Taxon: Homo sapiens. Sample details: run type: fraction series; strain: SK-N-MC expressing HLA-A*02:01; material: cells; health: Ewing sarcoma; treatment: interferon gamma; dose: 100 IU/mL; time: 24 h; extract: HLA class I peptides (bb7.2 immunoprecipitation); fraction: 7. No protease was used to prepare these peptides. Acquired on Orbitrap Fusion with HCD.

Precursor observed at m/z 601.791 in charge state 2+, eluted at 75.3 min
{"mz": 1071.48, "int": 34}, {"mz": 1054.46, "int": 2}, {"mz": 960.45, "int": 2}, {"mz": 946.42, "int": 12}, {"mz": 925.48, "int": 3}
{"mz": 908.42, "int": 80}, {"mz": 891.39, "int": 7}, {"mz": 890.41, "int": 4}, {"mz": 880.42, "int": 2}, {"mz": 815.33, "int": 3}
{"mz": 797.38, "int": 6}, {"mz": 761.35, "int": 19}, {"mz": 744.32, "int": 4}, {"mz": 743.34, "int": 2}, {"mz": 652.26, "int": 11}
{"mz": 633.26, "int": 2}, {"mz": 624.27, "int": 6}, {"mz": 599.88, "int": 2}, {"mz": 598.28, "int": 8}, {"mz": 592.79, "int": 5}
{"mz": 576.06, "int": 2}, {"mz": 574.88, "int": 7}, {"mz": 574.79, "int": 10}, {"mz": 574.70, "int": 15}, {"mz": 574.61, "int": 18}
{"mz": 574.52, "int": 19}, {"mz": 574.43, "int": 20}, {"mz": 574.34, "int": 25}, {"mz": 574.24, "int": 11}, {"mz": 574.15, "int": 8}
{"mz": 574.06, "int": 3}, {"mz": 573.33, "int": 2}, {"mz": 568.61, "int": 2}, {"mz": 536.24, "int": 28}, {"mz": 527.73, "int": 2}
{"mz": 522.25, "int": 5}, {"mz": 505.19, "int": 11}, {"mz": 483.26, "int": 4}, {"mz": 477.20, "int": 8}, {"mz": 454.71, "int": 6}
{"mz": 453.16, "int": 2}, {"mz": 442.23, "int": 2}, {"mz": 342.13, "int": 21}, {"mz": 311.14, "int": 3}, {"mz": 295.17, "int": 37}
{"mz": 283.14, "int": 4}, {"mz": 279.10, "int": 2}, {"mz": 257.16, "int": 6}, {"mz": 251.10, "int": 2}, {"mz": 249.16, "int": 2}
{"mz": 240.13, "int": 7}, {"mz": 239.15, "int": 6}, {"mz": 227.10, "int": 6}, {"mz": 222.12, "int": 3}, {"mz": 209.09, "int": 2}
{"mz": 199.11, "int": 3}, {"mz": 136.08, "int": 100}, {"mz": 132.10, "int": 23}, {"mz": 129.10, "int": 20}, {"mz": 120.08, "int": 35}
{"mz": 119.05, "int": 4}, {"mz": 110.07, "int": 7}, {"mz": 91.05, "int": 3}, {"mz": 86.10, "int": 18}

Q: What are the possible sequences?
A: KQPEDYFYL
Match confidence: confident

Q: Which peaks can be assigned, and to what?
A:
| m/z | ion |
|---|---|
| 136.08 | Y immonium |
| 908.42 | b_7 |
| 295.17 | y_2 |
| 120.08 | F immonium |
| 1071.48 | b_8 |
| 536.24 | b_8++ |
| 132.10 | y_1 |
| 342.13 | internal PED |
| 761.35 | b_6 |
| 86.10 | L/I immonium |
| 946.42 | y_7 |
| 652.26 | internal PEDYF |
| 505.19 | internal PEDY |
| 598.28 | b_5 |
| 891.39 | b_7-NH3 |
| 240.13 | b_2-NH3 |
| 239.15 | b_2-H2O |
| 257.16 | b_2 |
| 454.71 | b_7++ |
| 227.10 | internal PE |
| 592.79 | prec-H2O++ |
| 283.14 | internal YF-CO |
| 744.32 | b_6-NH3 |
| 890.41 | b_7-H2O |
| 483.26 | b_4 |
| 815.33 | internal PEDYFY |
| 311.14 | internal YF |
| 199.11 | internal PE-CO |
| 527.73 | b_8-NH3++ |
| 442.23 | y_3 |
| 279.10 | internal DY |
| 880.42 | a_7 |
| 251.10 | internal DY-CO |
| 1054.46 | b_8-NH3 |
| 743.34 | b_6-H2O |
| 209.09 | internal PE-H2O |

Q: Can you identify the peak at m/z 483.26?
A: m/z 483.26, ion b_4, the first 4 residues (KQPE), charge 1+.

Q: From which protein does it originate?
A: Unconventional myosin-IXb (MYO9B, Q13459), residues 356 to 364.